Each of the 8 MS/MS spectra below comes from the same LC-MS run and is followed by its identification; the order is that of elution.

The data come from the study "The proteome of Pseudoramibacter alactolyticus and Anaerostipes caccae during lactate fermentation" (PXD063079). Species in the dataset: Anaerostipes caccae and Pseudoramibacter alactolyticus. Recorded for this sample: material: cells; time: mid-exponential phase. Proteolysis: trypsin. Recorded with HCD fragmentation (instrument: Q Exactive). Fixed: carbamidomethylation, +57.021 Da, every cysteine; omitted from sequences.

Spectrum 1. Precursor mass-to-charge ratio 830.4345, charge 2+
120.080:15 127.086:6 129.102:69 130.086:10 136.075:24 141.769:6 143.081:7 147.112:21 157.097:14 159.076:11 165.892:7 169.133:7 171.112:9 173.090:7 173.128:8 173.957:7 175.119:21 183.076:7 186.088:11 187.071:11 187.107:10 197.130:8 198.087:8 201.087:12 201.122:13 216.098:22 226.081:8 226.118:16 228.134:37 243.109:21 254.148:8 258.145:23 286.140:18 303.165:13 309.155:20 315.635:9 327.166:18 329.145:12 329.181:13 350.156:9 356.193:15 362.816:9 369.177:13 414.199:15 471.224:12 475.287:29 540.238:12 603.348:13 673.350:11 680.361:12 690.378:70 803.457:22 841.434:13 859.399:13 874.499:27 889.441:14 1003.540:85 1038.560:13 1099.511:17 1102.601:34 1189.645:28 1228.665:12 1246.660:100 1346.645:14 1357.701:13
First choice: ADVQGSVEALSQSLQK 0.99
Peak labels:
y1 147.112
y4 475.287
y5 603.348
y6 690.378
y7 803.457
y8 874.499
y9 1003.540
y10 1102.601
y11 1189.645
y12 1246.660
b2 187.071
b3 286.140
b4 414.199
b5 471.224
y1-H2O 129.102
y1-NH3 130.086
y6-NH3 673.350
y12-H2O 1228.665
y13-NH3 1357.701
b6-H2O 540.238
a2 159.076
a3 258.145
internal-EA-CO 173.090
internal-LS-CO 173.128
internal-EA-H2O 183.076
internal-QG 186.088
internal-SV 187.107
internal-SQ-H2O 198.087
internal-EA 201.087
internal-LS 201.122
internal-SQ 216.098
internal-VQ 228.134
internal-LSQ 329.181

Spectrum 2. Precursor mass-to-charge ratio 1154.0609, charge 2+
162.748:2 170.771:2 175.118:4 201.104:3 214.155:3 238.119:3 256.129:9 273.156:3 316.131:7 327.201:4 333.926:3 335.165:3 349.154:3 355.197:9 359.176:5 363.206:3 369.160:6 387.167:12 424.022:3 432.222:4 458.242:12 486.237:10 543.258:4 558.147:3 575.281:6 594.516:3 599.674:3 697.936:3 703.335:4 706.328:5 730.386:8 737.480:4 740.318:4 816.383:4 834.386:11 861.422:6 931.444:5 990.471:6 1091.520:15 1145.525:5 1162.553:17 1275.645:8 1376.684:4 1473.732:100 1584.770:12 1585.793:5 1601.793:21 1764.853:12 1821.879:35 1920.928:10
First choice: MPSAVGYQPTLQTEMGALQER 0.99
Peak labels:
y1 175.118
y3 432.222
y10 1162.553
y11 1275.645
y12 1376.684
y13 1473.732
y14 1601.793
y15 1764.853
y16 1821.879
y17 1920.928
b3 316.131
b4 387.167
b5 486.237
b6 543.258
b7 706.328
b8 834.386
b9 931.444
y14-NH3 1584.770
b4-H2O 369.160
b8-H2O 816.383
a2 201.104
a4 359.176
a5 458.242
precursor-NH3++ 1145.525
internal-PSA-H2O 238.119
internal-PSA 256.129
internal-PSAV 355.197
internal-PSAVGY 575.281

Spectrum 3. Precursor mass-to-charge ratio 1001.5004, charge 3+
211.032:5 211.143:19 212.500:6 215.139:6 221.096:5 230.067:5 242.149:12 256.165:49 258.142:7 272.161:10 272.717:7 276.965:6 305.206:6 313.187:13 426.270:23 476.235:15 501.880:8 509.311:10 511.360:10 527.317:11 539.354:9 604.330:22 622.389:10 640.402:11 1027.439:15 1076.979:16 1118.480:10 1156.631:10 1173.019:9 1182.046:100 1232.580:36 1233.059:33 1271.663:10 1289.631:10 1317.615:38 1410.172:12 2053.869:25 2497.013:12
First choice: ALALGLTPIVCCGETLEEREADKAEEK 0.90
Peak labels:
y4 476.235
y5 604.330
y17 2053.869
y17++ 1027.439
y18++ 1076.979
y20++ 1182.046
y23++ 1317.615
b3 256.165
b5 426.270
b6 539.354
b7 640.402
y2-H2O 258.142
b7-H2O 622.389
a6 511.360
internal-PI 211.143
internal-LT 215.139
internal-ALG 242.149
internal-GLT 272.161

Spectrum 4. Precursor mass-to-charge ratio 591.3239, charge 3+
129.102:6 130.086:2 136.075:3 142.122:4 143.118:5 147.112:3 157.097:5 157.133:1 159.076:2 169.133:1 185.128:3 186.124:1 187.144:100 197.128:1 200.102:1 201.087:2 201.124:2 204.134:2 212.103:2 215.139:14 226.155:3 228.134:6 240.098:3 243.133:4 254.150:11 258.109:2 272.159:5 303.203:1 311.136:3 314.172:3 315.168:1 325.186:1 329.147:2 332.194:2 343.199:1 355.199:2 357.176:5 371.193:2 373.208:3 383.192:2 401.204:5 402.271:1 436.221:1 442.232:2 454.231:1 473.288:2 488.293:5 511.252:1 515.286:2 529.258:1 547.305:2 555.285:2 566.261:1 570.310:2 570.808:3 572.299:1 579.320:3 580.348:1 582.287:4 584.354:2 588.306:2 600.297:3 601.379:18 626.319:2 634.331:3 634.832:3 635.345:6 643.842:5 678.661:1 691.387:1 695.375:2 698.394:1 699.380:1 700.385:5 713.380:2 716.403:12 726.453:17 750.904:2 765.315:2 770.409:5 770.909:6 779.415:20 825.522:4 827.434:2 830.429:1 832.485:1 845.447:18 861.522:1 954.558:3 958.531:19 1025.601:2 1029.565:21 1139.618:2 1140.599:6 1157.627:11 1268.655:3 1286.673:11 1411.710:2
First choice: TIGTIEQALEDLRQGK 0.99
Peak labels:
y1 147.112
y2 204.134
y3 332.194
y4 488.293
y5 601.379
y6 716.403
y7 845.447
y8 958.531
y9 1029.565
y9++ 515.286
y10 1157.627
y10++ 579.320
y11 1286.673
y11++ 643.842
y12++ 700.385
y13++ 750.904
y14++ 779.415
b2 215.139
b3 272.159
b4 373.208
y1-H2O 129.102
y1-NH3 130.086
y2-H2O 186.124
y3-NH3 315.168
y5-NH3 584.354
y6-H2O 698.394
y6-NH3 699.380
y7-H2O 827.434
y10-H2O 1139.618
y10-NH3 1140.599
y10-H2O++ 570.310
y10-NH3++ 570.808
y11-H2O 1268.655
y11-H2O++ 634.832
y14-H2O++ 770.409
y14-NH3++ 770.909
b2-H2O 197.128
b3-H2O 254.150
b4-H2O 355.199
a2 187.144
internal-AL-CO 157.133
internal-GT 159.076
internal-AL 185.128
internal-QA 200.102
internal-EQ-H2O 240.098
internal-IE 243.133
internal-EQ 258.109
internal-EQA-H2O 311.136
internal-ALE 314.172
internal-EQA 329.147
internal-IEQ 371.193
internal-GTIE 401.204
internal-IEQA 442.232

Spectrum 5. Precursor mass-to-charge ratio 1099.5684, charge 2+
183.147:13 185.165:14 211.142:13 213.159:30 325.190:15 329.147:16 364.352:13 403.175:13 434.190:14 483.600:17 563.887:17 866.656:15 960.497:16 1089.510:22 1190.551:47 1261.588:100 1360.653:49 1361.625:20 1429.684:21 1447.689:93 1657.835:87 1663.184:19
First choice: VIVDNPISVATEEIAEDEVR 0.90
Peak labels:
y9 1089.510
y10 1190.551
y11 1261.588
y12 1360.653
y13 1447.689
y15 1657.835
b2 213.159
y13-H2O 1429.684
a2 185.165
internal-PI-CO 183.147
internal-PI 211.142
internal-VDN 329.147

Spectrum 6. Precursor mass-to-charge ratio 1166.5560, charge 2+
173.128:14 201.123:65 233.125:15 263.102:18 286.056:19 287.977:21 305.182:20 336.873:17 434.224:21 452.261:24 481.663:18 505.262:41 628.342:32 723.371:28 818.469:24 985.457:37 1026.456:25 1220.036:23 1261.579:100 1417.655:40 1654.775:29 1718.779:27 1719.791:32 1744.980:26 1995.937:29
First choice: TVIWNGPM(+15.99)GVFEFDAFAEGTK 0.90
Peak labels:
y3 305.182
y4 434.224
y5 505.262
y7 723.371
y9 985.457
y11 1261.579
y13 1417.655
y16 1718.779
b2 201.123
y16-CH4SO 1654.775
a2 173.128
internal-FD 263.102
y16 isotope 1719.791

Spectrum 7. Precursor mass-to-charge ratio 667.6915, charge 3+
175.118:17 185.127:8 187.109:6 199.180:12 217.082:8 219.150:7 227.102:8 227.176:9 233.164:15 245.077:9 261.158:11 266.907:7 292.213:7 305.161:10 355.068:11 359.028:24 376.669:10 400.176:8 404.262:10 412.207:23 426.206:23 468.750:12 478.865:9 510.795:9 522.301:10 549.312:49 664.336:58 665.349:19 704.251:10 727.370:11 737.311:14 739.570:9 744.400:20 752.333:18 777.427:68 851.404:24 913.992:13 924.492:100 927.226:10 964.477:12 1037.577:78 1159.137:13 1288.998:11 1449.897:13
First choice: DEKHQNVLLFIDNIFR 0.99
Peak labels:
y1 175.118
y4 549.312
y5 664.336
y6 777.427
y7 924.492
y8 1037.577
b2 245.077
b6 752.333
b6++ 376.669
b7 851.404
b7++ 426.206
b8 964.477
b15++ 913.992
y2-NH3 305.161
a2 217.082
internal-LL-CO 199.180
internal-LL 227.176
internal-LF-CO 233.164
internal-LF 261.158

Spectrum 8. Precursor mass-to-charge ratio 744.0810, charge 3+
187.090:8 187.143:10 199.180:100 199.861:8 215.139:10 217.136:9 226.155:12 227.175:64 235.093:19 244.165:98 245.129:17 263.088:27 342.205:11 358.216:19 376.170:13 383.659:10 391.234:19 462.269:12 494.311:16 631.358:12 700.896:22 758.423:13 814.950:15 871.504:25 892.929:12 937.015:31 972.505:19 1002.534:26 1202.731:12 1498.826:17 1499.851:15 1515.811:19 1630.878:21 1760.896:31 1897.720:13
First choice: LIMMLLDLDNIRDVIAFPK 0.99
Peak labels:
y2 244.165
y3 391.234
y4 462.269
y12++ 700.896
y13 1515.811
y14++ 814.950
y15++ 871.504
y16++ 937.015
y17++ 1002.534
b2 227.175
b3 358.216
y2-H2O 226.155
a2 199.180
internal-IM-CO 217.136
internal-MM-CO 235.093
internal-IM 245.129
internal-MM 263.088
internal-IMM 376.170